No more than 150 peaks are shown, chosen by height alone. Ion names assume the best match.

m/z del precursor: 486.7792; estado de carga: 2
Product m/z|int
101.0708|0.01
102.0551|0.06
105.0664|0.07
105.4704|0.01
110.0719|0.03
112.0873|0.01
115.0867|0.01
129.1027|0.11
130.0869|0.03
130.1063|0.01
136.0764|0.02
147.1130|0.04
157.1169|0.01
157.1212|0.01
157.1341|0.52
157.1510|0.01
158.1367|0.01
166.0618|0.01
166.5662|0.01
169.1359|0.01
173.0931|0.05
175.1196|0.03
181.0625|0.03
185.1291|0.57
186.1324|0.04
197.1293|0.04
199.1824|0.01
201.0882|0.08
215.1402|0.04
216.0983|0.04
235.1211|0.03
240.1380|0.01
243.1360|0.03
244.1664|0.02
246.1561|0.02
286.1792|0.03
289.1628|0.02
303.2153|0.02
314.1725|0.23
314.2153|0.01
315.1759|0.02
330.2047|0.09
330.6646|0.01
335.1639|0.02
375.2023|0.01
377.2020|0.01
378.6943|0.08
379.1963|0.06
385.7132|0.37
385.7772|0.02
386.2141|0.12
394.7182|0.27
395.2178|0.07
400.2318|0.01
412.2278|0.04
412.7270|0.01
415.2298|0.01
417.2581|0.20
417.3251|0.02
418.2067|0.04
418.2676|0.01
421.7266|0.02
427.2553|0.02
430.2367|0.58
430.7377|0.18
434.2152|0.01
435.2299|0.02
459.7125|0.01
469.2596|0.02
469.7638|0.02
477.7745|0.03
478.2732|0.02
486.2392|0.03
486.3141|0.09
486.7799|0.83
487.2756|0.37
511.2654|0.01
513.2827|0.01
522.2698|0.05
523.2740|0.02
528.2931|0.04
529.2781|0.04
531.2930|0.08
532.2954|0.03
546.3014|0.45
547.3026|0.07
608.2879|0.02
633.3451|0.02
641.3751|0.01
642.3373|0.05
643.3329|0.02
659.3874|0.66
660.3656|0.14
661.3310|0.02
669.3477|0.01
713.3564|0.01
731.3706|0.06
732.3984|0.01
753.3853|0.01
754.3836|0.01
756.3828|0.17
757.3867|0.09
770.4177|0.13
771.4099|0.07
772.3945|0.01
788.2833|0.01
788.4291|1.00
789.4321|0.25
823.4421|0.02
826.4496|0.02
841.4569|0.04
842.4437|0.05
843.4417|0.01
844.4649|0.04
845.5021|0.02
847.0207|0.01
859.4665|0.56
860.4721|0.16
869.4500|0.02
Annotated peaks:
| m/z | ion |
|---|---|
| 788.4291 | y6 |
| 486.7799 | precursor 2+ |
| 659.3874 | y5 |
| 430.2367 | y7 2+ |
| 185.1291 | b2 |
| 859.4665 | y7 |
| 157.1341 | a2 |
| 546.3014 | y4 |
| 385.7132 | y6-H2O 2+ |
| 394.7182 | y6 2+ |
| 789.4321 | y6 isotope |
| 314.1725 | b3 |
| 417.2581 | y3 |
| 430.7377 | y7 2+ isotope |
| 860.4721 | y7 isotope |
| 770.4177 | y6-H2O |
| 386.2141 | y6-H2O 2+ isotope |
| 129.1027 | y1-H2O |
| 201.0882 | AE internal |
| 547.3026 | y4 isotope |
| 771.4099 | y6-NH3 |
| 395.2178 | y6 2+ isotope |
| 102.0551 | imm E |
| 173.0931 | AE-CO internal |
| 842.4437 | y7-NH3 |
| 147.1130 | y1 |
| 529.2781 | y4-NH3 |
| 215.1402 | EL-CO internal |
| 528.2931 | y4-H2O |
| 186.1324 | b2 isotope |
| 841.4569 | y7-H2O |
| 243.1360 | EL internal |
| 286.1792 | a3 |
| 130.0869 | y1-NH3 |
| 477.7745 | precursor-H2O 2+ |
| 303.2153 | y2 |
| 421.7266 | y7-NH3 2+ |
| 315.1759 | b3 isotope |
| 478.2732 | precursor-H2O 2+ isotope |
| 826.4496 | b7 |
| 427.2553 | b4 |
| 400.2318 | y3-NH3 |
| 158.1367 | a2 isotope |
| 843.4417 | y7-NH3 isotope |
| 641.3751 | y5-H2O |
| 130.1063 | y1-H2O isotope |
| 513.2827 | LENR internal |
| 112.0873 | imm R-NH3 |
Interpretation: LAELENRK
Confidence: confident
Elemental formula: C41H73N13O14 | Theoretical neutral mass: 971.5400 Da | Share of listed intensity explained: 77% | Residues the ladder does not order: none

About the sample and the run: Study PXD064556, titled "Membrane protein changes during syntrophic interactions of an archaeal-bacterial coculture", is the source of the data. The study's record names Nitratidesulfovibrio vulgaris str. Hildenborough and Methanococcus maripaludis S2. Sample conditions: material: whole cells; medium: CCMA medium, anaerobic, 37 °C; time: stationary phase. Protein cleavage by trypsin. How were the spectra acquired? On Orbitrap Exploris 480, using HCD.